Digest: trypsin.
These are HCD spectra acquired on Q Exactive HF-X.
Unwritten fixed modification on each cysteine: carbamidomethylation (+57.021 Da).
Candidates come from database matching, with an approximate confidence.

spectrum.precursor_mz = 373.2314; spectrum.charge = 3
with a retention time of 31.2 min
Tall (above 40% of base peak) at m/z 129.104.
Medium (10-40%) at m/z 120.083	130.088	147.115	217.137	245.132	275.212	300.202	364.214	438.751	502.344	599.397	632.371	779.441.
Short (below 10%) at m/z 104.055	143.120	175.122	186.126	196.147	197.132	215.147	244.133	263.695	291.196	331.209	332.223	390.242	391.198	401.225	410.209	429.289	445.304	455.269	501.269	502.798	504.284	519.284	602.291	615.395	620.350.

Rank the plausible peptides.
IKPFLEDKK
ID confidence: 99%

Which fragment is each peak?
129.104,y1-H2O
300.202,b5++
120.083,imm. F
217.137,int PF-CO
147.115,y1
275.212,y2
438.751,y7++
599.397,b5
245.132,int PF
779.441,y6
632.371,y5
130.088,y1-NH3
519.284,y4
291.196,b5-H2O++
502.798,y8++
602.291,int PFLED
390.242,y3
501.269,y4-H2O
244.133,int DK

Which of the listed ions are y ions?
y1, y2, y3, y4, y5, y6, y7 and y8.

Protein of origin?
Protein DltD (dltD, A0A291KH91, Brochothrix thermosphacta), residues 385 to 393.

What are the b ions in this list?
b5.

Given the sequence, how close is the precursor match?
The error is +16.1 ppm relative to the theoretical m/z of 373.2254.